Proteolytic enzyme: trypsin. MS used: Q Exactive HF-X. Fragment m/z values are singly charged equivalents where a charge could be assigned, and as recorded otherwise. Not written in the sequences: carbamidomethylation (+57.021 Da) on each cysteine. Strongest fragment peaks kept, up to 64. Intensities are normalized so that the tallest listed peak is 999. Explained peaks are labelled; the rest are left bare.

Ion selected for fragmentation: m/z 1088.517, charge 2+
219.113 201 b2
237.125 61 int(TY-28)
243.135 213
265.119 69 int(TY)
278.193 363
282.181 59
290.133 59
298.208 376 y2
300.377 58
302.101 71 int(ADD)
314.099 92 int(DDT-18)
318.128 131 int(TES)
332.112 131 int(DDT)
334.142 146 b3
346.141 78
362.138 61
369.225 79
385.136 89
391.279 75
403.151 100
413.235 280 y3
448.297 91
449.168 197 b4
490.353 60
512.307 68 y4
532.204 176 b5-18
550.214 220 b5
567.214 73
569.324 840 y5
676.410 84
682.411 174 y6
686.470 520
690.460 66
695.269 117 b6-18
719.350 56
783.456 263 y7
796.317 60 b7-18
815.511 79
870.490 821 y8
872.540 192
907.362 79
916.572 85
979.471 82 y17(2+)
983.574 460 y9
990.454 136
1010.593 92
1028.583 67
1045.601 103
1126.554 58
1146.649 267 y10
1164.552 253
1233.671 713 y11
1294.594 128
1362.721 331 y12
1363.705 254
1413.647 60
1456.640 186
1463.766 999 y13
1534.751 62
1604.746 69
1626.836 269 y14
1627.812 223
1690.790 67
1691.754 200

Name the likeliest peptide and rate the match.
FADDTYTESYISTIGVDFK(+4.03) (confidence 0.99)

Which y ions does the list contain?
y2, y3, y4, y5, y6, y7, y8, y9, y10, y11, y12, y13, y14 and y17.

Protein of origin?
Ras-related protein Rab-1A (RAB1A, P62820), residues 31 to 49; number of other genes with the same peptide: 1.

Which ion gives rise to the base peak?
At m/z 1463.766 the ion is y13, which denotes the last 13 residues (TESYISTIGVDFK), charge 1+.

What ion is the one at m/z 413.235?
m/z 413.235 is labelled y3, which refers to the last 3 residues (DFK), charge 1+.